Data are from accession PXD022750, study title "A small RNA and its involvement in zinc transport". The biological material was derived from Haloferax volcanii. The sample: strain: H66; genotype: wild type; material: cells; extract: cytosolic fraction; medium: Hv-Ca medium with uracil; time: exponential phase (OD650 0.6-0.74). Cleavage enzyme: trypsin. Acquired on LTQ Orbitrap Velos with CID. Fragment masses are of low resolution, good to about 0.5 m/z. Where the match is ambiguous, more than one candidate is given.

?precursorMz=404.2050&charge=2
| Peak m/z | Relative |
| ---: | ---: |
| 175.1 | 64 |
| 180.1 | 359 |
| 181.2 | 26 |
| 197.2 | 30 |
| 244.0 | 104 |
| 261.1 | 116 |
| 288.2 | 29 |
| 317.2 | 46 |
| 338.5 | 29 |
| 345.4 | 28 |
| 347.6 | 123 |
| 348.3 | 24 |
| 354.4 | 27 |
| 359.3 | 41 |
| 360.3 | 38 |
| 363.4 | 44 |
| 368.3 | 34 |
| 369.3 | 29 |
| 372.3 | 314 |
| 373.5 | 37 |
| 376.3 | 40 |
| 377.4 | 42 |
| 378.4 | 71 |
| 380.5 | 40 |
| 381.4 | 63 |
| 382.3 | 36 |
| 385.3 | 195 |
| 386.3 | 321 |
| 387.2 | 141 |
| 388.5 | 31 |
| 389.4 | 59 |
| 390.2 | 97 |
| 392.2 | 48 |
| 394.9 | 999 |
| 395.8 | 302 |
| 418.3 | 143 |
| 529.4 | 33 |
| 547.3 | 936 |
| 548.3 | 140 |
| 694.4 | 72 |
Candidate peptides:
1) LM(ox)ETAAR (99%)
Modifications: oxidation on M2; Monoisotopic mass: 806.3956 Da; Mass error: -0.2 ppm; Matched intensity: 51%; Precursor neutral mass: 806.395 Da
Fragment matches: prec-H2O²⁺ 394.9; y5 547.3; y4 418.3; y5+i 548.3; y6²⁺ 347.6; b2 261.1; b3 390.2; y6 694.4; y1 175.1; y3 317.2